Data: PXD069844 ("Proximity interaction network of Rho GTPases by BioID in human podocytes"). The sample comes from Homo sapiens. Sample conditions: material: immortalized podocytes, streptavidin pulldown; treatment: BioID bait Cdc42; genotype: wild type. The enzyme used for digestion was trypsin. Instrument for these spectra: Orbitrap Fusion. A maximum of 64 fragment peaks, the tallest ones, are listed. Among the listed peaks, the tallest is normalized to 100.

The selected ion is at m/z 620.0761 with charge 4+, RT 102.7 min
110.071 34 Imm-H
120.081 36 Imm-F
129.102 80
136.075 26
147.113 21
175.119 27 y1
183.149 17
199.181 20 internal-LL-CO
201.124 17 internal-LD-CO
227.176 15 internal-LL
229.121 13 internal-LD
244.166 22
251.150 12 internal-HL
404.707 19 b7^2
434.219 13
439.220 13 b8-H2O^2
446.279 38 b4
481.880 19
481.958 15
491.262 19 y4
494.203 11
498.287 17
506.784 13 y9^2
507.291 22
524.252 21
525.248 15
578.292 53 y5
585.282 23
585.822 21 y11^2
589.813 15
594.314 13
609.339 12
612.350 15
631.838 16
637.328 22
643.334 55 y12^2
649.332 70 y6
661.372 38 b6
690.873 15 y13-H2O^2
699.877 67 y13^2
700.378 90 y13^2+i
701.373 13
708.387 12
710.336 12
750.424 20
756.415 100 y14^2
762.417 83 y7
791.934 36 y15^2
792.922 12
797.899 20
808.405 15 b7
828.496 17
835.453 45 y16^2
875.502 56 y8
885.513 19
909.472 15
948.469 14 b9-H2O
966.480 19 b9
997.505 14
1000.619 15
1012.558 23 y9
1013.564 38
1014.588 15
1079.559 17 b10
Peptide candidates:
1. KFAVSQM[Oxidation]SALLDSAHLLASSTQR (99%)
Modified residues: oxidation on M7
Chemical formula: C106H177N31O35S
Calculated monoisotopic mass: 2476.2744 Da
Backbone bonds with an ion: 15 of 22
From protein: AP-3 complex subunit delta-1 (AP3D1, O14617)
Observed mass: 2476.275 Da
Order not fixed by the main ion series: K1-V4, S5-Q6, S13-A14, S20-Q22